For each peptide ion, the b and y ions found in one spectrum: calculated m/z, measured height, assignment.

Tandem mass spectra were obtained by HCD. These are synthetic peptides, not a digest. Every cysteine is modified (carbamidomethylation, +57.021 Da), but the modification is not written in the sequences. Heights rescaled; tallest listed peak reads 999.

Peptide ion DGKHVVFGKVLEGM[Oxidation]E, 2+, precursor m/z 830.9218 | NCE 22
148.060 43 y1
295.096 109 y2
301.151 119 b3
352.117 282 y3
438.210 130 b4
481.160 163 y4
537.278 739 b5
594.244 271 y5
636.346 532 b6
655.367 293 b12 2+
680.850 640 y12 2+
683.878 87 b13 2+
693.312 54 y6
744.898 98 y13 2+
757.395 890 b14 2+
773.408 999 y14 2+
783.415 326 b7
821.407 195 y7
878.429 391 y8
968.531 87 b9
1025.497 500 y9
1067.600 206 b10
1124.566 739 y10
1180.684 239 b11
1223.634 228 y11
1309.726 261 b12
1360.693 195 y12

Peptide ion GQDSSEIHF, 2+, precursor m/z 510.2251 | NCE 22
166.086 60 y1
186.087 509 b2
301.114 120 b3
303.145 90 y2
388.146 50 b4
416.229 50 y3
427.686 10 b8 2+
475.178 10 b5
481.714 30 y8 2+
545.272 60 y4
632.304 110 y5
719.336 270 y6
834.363 999 y7
854.364 10 b8

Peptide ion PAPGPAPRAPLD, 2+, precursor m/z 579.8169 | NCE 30
134.045 10 y1
169.097 180 b2
266.150 10 b3
323.171 80 b4
344.182 10 y3
372.711 10 b8 2+
418.735 210 y8 2+
447.246 40 y9 2+
495.772 999 y10 2+
531.291 70 y11 2+
571.320 30 y5
668.373 120 y6
739.410 20 y7
836.462 110 y8
893.484 130 y9
990.537 280 y10
1061.574 10 y11

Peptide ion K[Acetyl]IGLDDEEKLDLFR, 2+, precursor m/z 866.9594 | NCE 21
175.119 240 y1
284.197 350 b2
322.187 70 y2
341.218 130 b3
435.271 490 y3
550.298 110 y4
569.329 120 b5
663.382 260 y5
684.356 80 b6
725.365 999 y12 2+
781.907 240 y13 2+
791.477 260 y6
920.520 110 y7
1049.563 150 y8
1164.589 290 y9
1183.620 100 b10
1279.616 230 y10
1298.647 290 b11
1449.722 709 y12

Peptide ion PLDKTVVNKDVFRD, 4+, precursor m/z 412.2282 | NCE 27
211.144 158 b2
227.637 35 b4 2+
268.645 53 y4 2+
278.160 140 b5 2+
290.146 105 y2
326.171 298 b3
327.695 88 b6 2+
364.533 53 y9 3+
370.877 298 b10 3+
377.229 18 b7 2+
390.206 193 y6 2+
398.216 35 y10 3+
403.899 35 b11 3+
434.250 18 b8 2+
437.214 981 y3
440.914 88 y11 3+
447.227 543 y7 2+
454.266 333 b4
479.256 210 y12 3+
496.762 999 y8 2+
516.951 508 y13 3+
536.283 789 y4
546.296 561 y9 2+
555.314 88 b5
555.811 105 b10 2+
596.820 245 y10 2+
651.310 754 y5
654.382 35 b6
660.867 123 y11 2+
718.381 123 y12 2+
753.451 35 b7
779.405 158 y6
893.448 140 y7
992.516 35 y8

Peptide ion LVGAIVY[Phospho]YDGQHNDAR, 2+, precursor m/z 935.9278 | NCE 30
246.156 779 y2
270.181 569 b3
341.218 999 b4
454.302 210 b5
475.226 180 y4
612.285 250 y5
709.280 290 y11 2+
765.822 260 y12 2+
797.365 979 y7
801.341 210 y13 2+
829.852 280 y14 2+
912.392 230 y8
1075.455 829 y9
1318.485 909 y10
1417.553 699 y11

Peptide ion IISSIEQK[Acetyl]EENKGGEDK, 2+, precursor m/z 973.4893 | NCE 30
147.113 120 y1
227.175 350 b2
262.140 220 y2
314.207 120 b3
391.182 20 y3
401.239 150 b4
448.204 100 y4
505.225 350 y5
514.324 70 b5
633.320 150 y6
643.366 20 b6
652.310 60 y11 2+
716.831 130 y12 2+
747.363 270 y7
773.373 80 y13 2+
816.889 300 y14 2+
860.405 999 y15 2+
876.406 200 y8
900.437 20 b16 2+
916.947 180 y16 2+
941.530 190 b8
1005.448 350 y9
1175.554 340 y10
1199.615 40 b10
1303.612 180 y11
1432.655 360 y12
1498.775 20 b13
1545.739 60 y13
1632.771 30 y14
1684.839 30 b15
1719.803 210 y15

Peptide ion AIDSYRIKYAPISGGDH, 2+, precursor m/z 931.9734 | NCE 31
156.077 999 y1
185.128 40 b2
271.104 210 y2
300.155 40 b3
328.125 200 y3
385.147 380 y4
387.187 20 b4
472.179 779 y5
585.263 50 y6
591.319 20 b10 2+
639.846 20 b11 2+
682.315 749 y7
696.388 20 b12 2+
706.352 130 b6
738.883 30 y13 2+
753.353 290 y8
768.414 20 b14 2+
782.399 490 y14 2+
796.925 20 b15 2+
819.436 100 b7
839.913 130 y15 2+
854.439 629 b16 2+
916.416 150 y9
947.531 260 b8
1044.511 60 y10
1110.594 240 b9
1157.595 40 y11
1181.631 589 b10
1278.684 40 b11
1391.768 240 b12
1478.800 80 b13
1535.822 40 b14
1592.843 60 b15
1707.870 200 b16

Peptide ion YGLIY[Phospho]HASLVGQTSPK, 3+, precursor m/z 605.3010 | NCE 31
147.113 130 y1
221.092 380 b2
244.166 450 y2
331.198 180 y3
334.176 170 b3
358.701 20 y7 2+
414.178 100 b6 2+
432.245 120 y4
447.260 20 b4
493.213 50 b8 2+
560.304 60 y5
562.807 220 y11 2+
599.289 70 b10 2+
617.325 839 y6
684.321 599 y12 2+
716.394 480 y7
740.863 569 y13 2+
797.405 849 y14 2+
825.916 999 y15 2+
827.349 30 b6
829.478 190 y8
916.510 360 y9
985.418 110 b8
987.547 260 y10
1098.502 100 b9
1124.606 150 y11
1367.635 20 y12

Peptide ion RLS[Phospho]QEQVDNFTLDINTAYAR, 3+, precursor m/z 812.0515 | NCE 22
175.119 50 y1
246.156 170 y2
409.219 340 y3
411.679 60 b6 2+
480.257 140 y4
518.775 80 y9 2+
569.299 140 y10 2+
575.748 90 b9 2+
581.304 150 y5
649.282 829 b10 2+
695.347 699 y6
699.806 410 b11 2+
756.348 150 b12 2+
806.902 50 y14 2+
808.431 400 y7
813.862 410 b13 2+
822.351 220 b6
870.404 100 b14 2+
921.419 300 b7
923.458 999 y8
977.949 190 b16 2+
1013.468 50 b17 2+
1036.542 679 y9
1137.590 460 y10
1150.489 230 b9
1297.557 200 b10

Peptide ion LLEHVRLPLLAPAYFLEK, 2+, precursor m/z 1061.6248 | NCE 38
147.113 240 y1
276.155 250 y2
389.239 190 y3
493.277 150 b4
536.337 529 b9 2+
592.879 450 b10 2+
628.398 869 b11 2+
676.924 250 b12 2+
699.371 150 y5
712.443 410 b13 2+
748.446 230 b6
793.974 140 b14 2+
861.531 170 b7
1071.667 340 b9
1184.751 380 b10
1255.788 999 b11
1423.878 270 b13
1586.942 240 b14

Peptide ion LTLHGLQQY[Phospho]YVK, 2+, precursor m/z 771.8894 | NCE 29
147.113 250 y1
215.139 70 b2
246.181 130 y2
409.245 80 y3
446.256 30 b8 2+
465.282 230 b4
511.241 30 y7 2+
522.303 90 b5
567.771 300 b9 2+
608.282 999 y9 2+
649.302 50 b10 2+
652.274 100 y4
664.824 420 y10 2+
698.837 10 b11 2+
715.347 250 y11 2+
780.333 70 y5
891.505 70 b8
908.391 40 y6
1021.475 130 y7
1078.497 759 y8
1134.534 150 b9
1215.556 210 y9
1297.598 170 b10
1328.640 50 y10
1396.666 190 b11

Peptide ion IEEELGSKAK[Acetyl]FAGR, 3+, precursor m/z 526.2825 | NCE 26
232.140 10 y2
243.134 200 b2
303.178 20 y3
372.177 40 b3
410.245 20 y7 2+
450.246 40 y4
453.761 30 y8 2+
482.272 260 y9 2+
501.219 30 b4
538.814 220 y10 2+
603.336 190 y11 2+
614.303 10 b5
620.352 20 y5
667.857 999 y12 2+
691.389 50 y6
732.378 529 y13 2+
819.484 10 y7
963.537 30 y9

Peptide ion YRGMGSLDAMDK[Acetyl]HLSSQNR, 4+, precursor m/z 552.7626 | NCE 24
289.162 10 y2
326.647 40 b6 2+
383.189 20 b7 2+
419.872 60 y10 3+
421.217 40 y7 2+
440.703 180 b8 2+
443.551 70 y11 3+
476.221 40 b9 2+
481.893 20 y12 3+
504.252 50 y4
506.270 140 y8 2+
508.234 20 b4
519.588 60 y13 3+
563.784 380 y9 2+
565.255 50 b5
591.284 80 y5
629.304 619 y10 2+
630.293 80 y17 3+
652.287 370 b6
664.822 539 y11 2+
704.369 70 y6
722.336 999 y12 2+
765.371 140 b7
778.878 50 y13 2+
841.427 60 y7
880.398 100 b8
951.435 40 b9